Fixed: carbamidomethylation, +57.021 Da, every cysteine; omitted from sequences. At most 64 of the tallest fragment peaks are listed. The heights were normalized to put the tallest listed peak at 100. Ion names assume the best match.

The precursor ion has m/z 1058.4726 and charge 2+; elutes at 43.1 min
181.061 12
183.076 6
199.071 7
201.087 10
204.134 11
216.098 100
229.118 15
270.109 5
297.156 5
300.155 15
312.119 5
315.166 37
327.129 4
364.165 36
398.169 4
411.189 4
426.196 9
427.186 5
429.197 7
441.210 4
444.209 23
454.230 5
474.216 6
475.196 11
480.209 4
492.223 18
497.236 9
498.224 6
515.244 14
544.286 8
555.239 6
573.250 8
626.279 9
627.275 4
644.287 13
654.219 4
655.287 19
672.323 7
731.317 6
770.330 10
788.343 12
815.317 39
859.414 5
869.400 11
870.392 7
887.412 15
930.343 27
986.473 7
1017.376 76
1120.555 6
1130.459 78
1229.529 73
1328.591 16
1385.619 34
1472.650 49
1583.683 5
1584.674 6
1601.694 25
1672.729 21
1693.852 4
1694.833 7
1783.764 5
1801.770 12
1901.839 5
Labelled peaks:
204.134 → y2 +GK
364.165 → y3 +C
492.223 → y4 +Q
655.287 → y5 +Y
815.317 → y6 +C
930.343 → y7 +D
1017.376 → y8 +S
1130.459 → y9 +L
1229.529 → y10 +V
1328.591 → y11 +V
1385.619 → y12 +G
1472.650 → y13 +S
1601.694 → y14 +E
1672.729 → y15 +A
1801.770 → y16 +E
216.098 → b2 +SQ
315.166 → b3 +V
444.209 → b4 +E
515.244 → b5 +A
644.287 → b6 +E
731.317 → b7 +S
788.343 → b8 +G
887.412 → b9 +V
986.473 → b10 +V
474.216 → y4-H2O
475.196 → y4-NH3
1583.683 → y14-H2O
1584.674 → y14-NH3
1783.764 → y16-H2O
199.071 → b2-NH3
297.156 → b3-H2O
426.196 → b4-H2O
427.186 → b4-NH3
497.236 → b5-H2O
498.224 → b5-NH3
626.279 → b6-H2O
770.330 → b8-H2O
869.400 → b9-H2O
859.414 → a9
183.076 → internal-EA-H2O
201.087 → internal-EA
229.118 → internal-VE
300.155 → internal-VEA
429.197 → internal-VEAE
Call: SQVEAESGVVLSDCYQCGK, probability 99%
Calculated mass: 2114.9249 Da
Mass error: +2.7 ppm
Cleavages seen: 16 of 18
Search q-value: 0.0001
Precursor neutral mass: 2114.931 Da

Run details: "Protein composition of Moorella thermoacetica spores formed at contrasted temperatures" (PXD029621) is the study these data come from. The sample was sourced from Moorella thermoacetica ATCC 39073. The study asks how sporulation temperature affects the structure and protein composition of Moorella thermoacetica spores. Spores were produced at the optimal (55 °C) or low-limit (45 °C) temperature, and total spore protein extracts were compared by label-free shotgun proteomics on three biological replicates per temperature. Recorded for this sample: strain: ATCC 39073; material: spores; treatment: sporulation at 55 °C; medium: meat liver agar; extract: total spore protein extract. The protease used was trypsin. Precursors were fragmented using HCD; instrument: Exactive Plus.